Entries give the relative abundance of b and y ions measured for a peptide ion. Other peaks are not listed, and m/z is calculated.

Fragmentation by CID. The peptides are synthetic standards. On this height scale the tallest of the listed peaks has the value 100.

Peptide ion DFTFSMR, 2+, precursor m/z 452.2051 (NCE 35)
175.119 5 y1
263.103 36 b2
270.634 1 y4(2+)
306.159 3 y2
321.157 5 y5(2+)
364.150 21 b3
393.191 19 y3
511.219 3 b4
540.260 39 y4
598.251 2 b5
641.308 100 y5
729.291 1 b6
788.376 1 y6

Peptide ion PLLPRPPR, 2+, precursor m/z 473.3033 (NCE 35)
175.119 26 y1
211.144 100 b2
263.166 2 y4(2+)
272.172 6 y2
289.195 2 b5(2+)
311.693 45 y5(2+)
324.228 32 b3
337.721 8 b6(2+)
368.235 39 y6(2+)
369.224 46 y3
386.247 8 b7(2+)
421.281 5 b4
424.777 20 y7(2+)
525.326 5 y4
577.382 32 b5
622.378 91 y5
674.435 5 b6
735.462 21 y6
771.488 13 b7
848.547 4 y7

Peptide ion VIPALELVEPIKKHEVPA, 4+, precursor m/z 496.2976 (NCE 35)
187.108 12 y2
213.160 100 b2
227.462 1 y6(3+)
270.161 1 y7(3+)
286.176 1 y3
310.213 1 b3
340.206 1 y9(3+)
340.690 1 y6(2+)
381.250 13 b4
383.221 2 y10(3+)
404.737 1 y7(2+)
416.243 7 y11(3+)
453.938 29 y12(3+)
461.279 2 y8(2+)
477.638 2 b13(3+)
509.806 23 y9(2+)
523.324 1 b14(3+)
534.647 1 y14(3+)
552.278 1 y5
558.326 2 y15(3+)
566.338 2 b15(3+)
574.327 20 y10(2+)
599.361 6 b16(3+)
623.376 53 b6
623.861 53 y11(2+)
628.372 18 y17(3+)
631.712 3 b17(3+)
651.905 2 b12(2+)
680.373 67 y6
680.403 67 y12(2+)
736.460 5 b7
744.925 19 y13(2+)
784.482 1 b14(2+)
801.467 11 y14(2+)
808.468 1 y7
835.529 1 b8
836.985 2 y15(2+)
921.552 1 y8
1147.647 1 y10
1302.803 1 b12

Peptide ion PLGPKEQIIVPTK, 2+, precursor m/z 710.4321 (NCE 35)
211.144 1 b2
248.160 3 y2
268.166 1 b3
335.729 1 y6(2+)
345.213 53 y3
365.218 1 b4
375.711 1 b7(2+)
432.253 1 b8(2+)
444.282 11 y4
464.279 1 y8(2+)
488.795 2 b9(2+)
493.313 2 b5
528.327 2 y9(2+)
538.329 2 b10(2+)
557.366 4 y5
576.853 3 y10(2+)
605.364 27 y11(2+)
622.356 2 b6
637.379 2 b12(2+)
661.906 9 y12(2+)
670.450 3 y6
750.414 3 b7
798.508 3 y7
863.499 9 b8
927.551 4 y8
976.583 18 b9
1055.646 1 y9
1075.651 100 b10
1152.699 4 y10
1172.704 1 b11
1209.720 5 y11
1273.751 3 b12
1322.804 1 y12

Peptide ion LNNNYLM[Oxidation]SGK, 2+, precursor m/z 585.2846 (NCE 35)
204.134 6 y2
228.134 28 b2
276.147 1 y5(2+)
291.166 41 y3
342.177 7 b3
438.202 49 y4
456.220 15 b4
471.721 26 y8(2+)
528.743 48 y9(2+)
551.286 70 y5
619.283 17 b5
714.349 45 y6
732.367 7 b6
828.392 43 y7
879.403 13 b7
942.435 100 y8
966.435 2 b8
1023.456 3 b9
1056.478 10 y9

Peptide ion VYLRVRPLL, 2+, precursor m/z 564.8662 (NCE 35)
245.186 9 y2
263.139 54 b2
299.208 1 y5(2+)
316.200 1 b5(2+)
342.239 38 y3
376.223 6 b3
377.258 16 y6(2+)
394.250 93 b6(2+)
442.777 23 b7(2+)
498.340 46 y4
499.319 78 b8(2+)
515.332 25 y8(2+)
532.324 48 b4
597.408 100 y5
631.393 10 b5
753.509 8 y6
787.494 38 b6
866.593 5 y7
884.547 3 b7
997.631 3 b8
1029.657 1 y8

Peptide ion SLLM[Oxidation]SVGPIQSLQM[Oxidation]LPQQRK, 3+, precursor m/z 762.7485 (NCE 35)
280.169 1 y4(2+)
303.214 1 y2
314.207 3 b3
385.238 1 y6(2+)
431.272 1 y3
461.243 4 b4
548.275 2 b5
559.331 1 y4
579.327 1 y9(2+)
647.343 15 b6
656.384 2 y5
686.872 4 y11(2+)
704.365 3 b7
743.414 2 y12(2+)
801.417 1 b8
820.451 100 y14(2+)
869.985 17 y15(2+)
913.501 31 y16(2+)
914.502 9 b9
916.503 1 y7
987.019 34 y17(2+)
1043.561 9 y18(2+)
1044.562 2 y8
1070.566 2 b19(2+)
1129.592 1 b11
1157.646 1 y9
1242.676 1 b12
1244.678 1 y10
1485.821 1 y12
1825.995 1 y16

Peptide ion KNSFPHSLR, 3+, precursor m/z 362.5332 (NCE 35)
122.076 1 b2(2+)
144.605 1 y2(2+)
165.592 1 b3(2+)
175.119 4 y1
188.121 1 y3(2+)
239.126 1 b4(2+)
243.145 1 b2
256.651 5 y4(2+)
288.203 5 y2
305.177 24 y5(2+)
330.177 1 b3
375.235 45 y3
378.711 8 y6(2+)
399.698 2 b7(2+)
422.227 14 y7(2+)
456.240 1 b8(2+)
477.246 4 b4
479.249 100 y8(2+)
512.294 11 y4
574.298 4 b5
609.347 34 y5
711.357 1 b6
756.415 4 y6
843.447 1 y7
911.473 1 b8

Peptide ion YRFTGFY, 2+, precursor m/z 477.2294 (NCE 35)
182.081 35 y1
320.172 4 b2
329.150 7 y2
386.171 12 y3
386.692 12 b6(2+)
467.240 2 b3
487.219 1 y4
568.288 9 b4
625.309 9 b5
634.287 5 y5
772.378 100 b6
790.388 1 y6